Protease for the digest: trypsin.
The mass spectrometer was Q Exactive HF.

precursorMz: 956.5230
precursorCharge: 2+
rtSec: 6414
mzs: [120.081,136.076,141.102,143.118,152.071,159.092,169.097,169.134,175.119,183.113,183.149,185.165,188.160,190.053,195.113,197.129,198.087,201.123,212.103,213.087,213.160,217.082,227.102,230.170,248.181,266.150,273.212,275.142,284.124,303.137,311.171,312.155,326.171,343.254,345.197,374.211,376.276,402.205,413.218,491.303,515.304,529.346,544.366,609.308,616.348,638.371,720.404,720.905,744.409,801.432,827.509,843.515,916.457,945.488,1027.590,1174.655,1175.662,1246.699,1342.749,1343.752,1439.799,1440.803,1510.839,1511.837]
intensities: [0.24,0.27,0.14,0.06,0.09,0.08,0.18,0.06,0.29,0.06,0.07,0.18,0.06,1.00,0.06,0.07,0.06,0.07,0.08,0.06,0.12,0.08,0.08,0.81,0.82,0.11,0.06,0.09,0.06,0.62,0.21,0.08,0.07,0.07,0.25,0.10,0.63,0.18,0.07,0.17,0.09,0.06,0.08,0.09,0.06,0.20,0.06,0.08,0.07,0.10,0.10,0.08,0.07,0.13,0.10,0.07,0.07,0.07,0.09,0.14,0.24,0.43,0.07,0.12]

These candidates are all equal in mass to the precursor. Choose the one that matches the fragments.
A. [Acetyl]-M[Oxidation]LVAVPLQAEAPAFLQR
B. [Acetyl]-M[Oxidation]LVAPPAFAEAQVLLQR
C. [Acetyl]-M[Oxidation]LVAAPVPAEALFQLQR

B, namely [Acetyl]-M[Oxidation]LVAPPAFAEAQVLLQR.

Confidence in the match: 99%
Labelled peaks:
  175.119 y_1
  529.346 y_4
  827.509 y_7
  1027.590 y_9
  1174.655 y_10
  1342.749 y_12
  1439.799 y_13
  720.404 y_13(2+)
  1510.839 y_14
  190.053 b_1
  303.137 b_2
  402.205 b_3
  275.142 a_2
  374.211 a_3
  266.150 int. APP
  413.218 int. PPAF
  120.081 F immonium
  720.905 y_13(2+)+i
  1175.662 y_10+i
  1343.752 y_12+i
  1511.837 y_14+i